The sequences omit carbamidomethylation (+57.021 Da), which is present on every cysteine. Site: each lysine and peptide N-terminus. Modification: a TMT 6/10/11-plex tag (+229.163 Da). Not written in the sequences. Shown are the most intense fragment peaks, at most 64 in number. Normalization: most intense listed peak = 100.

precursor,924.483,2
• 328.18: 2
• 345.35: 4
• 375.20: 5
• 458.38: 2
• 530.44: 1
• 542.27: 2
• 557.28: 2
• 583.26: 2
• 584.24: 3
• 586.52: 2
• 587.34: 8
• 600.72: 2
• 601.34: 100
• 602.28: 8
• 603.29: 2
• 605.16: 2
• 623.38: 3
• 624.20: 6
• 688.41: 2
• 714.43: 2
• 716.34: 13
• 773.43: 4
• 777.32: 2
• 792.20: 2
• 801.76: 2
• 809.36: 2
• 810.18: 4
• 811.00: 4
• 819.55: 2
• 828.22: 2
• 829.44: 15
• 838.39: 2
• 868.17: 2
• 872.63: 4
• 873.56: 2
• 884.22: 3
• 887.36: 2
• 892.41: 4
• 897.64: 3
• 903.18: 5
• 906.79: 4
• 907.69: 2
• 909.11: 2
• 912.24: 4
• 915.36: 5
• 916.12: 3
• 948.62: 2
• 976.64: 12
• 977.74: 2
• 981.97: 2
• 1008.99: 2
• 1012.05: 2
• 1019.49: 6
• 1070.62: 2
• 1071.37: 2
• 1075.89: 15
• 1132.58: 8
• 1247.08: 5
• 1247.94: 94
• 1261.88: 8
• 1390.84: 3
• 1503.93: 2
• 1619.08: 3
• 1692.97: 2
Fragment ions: 375.20 (y3) | 601.34 (y5) | 773.43 (y7) | 1019.49 (y9) | 1390.84 (y12) | 345.35 (b1) | 458.38 (b2) | 587.34 (b3) | 829.44 (b5) | 976.64 (b6) | 583.26 (y5-H2O) | 584.24 (y5-NH3) | 688.41 (a4) | 716.34 (y6 or b4) | 1132.58 (y10 or b8) | 602.28 (y5 iso1) | 977.74 (b6 iso1)
Candidate peptides: {"DLEEIFVGDPETVR": "very high, 99%"}
Theoretical neutral mass: 1846.9515 Da | Cleavages seen: 8 of 13 | Organism: Paratrimastix pyriformis | Measured neutral mass: 1846.951 Da

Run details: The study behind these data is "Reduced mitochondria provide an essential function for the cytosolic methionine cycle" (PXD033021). Sampled organism(s): Paratrimastix pyriformis. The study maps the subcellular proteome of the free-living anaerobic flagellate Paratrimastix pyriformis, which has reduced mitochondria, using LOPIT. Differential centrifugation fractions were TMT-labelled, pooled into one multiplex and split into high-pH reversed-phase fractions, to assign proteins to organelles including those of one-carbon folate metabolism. Recorded for this sample: material: cells; tmt channels: differential centrifugation subcellular fractions (LOPIT). Protease: trypsin. Fragmentation by CID; spectra measured on Orbitrap Fusion. MS2 resolution: low (0.5 m/z tolerance).